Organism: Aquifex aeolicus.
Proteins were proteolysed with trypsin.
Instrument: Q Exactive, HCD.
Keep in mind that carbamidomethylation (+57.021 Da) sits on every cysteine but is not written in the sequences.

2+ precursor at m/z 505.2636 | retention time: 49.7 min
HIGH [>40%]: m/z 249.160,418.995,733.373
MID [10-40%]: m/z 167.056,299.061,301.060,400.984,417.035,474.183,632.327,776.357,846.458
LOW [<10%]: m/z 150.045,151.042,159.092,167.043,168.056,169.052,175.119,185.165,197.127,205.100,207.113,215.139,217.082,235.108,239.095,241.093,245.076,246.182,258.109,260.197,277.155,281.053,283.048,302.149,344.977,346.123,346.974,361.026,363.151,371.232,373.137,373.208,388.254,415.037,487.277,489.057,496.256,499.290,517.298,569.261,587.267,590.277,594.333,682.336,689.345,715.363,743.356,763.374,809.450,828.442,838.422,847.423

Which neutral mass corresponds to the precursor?
(m/z − 1.00728) × 2 = 1008.513 Da.

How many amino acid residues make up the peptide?
Residue count: 8.

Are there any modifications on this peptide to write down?
No, nothing to report.

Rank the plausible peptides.
YLTDEQIK
Match confidence: confident, 99%
Could also be: -

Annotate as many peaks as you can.
y6 at 733.373, a2 at 249.160, internal TDEQ at 474.183, y7 at 846.458, y5 at 632.327, y4 at 517.298, b2 at 277.155, y2 at 260.197, internal DEQ at 373.137, precursor-H2O++ at 496.256, y6-H2O at 715.363, internal TDE at 346.123, y7-H2O at 828.442, y3 at 388.254, y3-NH3 at 371.232, y4-H2O at 499.290